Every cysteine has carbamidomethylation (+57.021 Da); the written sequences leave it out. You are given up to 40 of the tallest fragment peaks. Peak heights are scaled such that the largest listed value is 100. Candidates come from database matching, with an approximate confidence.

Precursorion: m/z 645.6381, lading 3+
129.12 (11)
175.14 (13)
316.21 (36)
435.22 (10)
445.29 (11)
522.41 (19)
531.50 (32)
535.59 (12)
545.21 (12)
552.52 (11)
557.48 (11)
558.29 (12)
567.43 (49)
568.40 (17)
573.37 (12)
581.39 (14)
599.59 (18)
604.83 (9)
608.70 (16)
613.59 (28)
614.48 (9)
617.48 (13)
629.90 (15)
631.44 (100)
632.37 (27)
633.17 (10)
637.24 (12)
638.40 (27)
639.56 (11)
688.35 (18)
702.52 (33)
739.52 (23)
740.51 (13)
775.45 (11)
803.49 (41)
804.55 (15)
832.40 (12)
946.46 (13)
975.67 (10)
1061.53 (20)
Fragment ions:
mz,ion
175.14,y_1 or b_2
316.21,y_5++
435.22,y_3
445.29,b_4
522.41,b_10-H2O++
531.50,b_10++
552.52,y_10++
573.37,b_5
617.48,b_12++
631.44,y_5
632.37,y_5 isotope
688.35,b_6
702.52,y_6
775.45,b_7
803.49,y_7
804.55,y_7 isotope
832.40,b_8
946.46,b_9
1061.53,b_10
Interpretation: SSNRQDSGNDATAPVM(+15.99)LR
Probability: 0.99
Could also be: nothing close
Chemical formula: C75H127N27O31S
Theoretical neutral mass: 1933.8912 Da
Explained intensity: 57%
Bonds covered: 11 of 17
Source protein: Uncharacterized protein (TGME49_255160, S8F0C2)
Location: 138-155
Neutral mass: 1933.892 Da
Stretches of unproven order: S1-R4, P14-V15, M16-R18

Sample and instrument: The sample comes from Toxoplasma gondii. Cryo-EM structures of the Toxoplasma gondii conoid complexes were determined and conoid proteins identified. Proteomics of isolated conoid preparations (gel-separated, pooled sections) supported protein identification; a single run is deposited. The protease here was trypsin. Recorded on Orbitrap Eclipse. Fragment masses are of low resolution, good to about 0.5 m/z.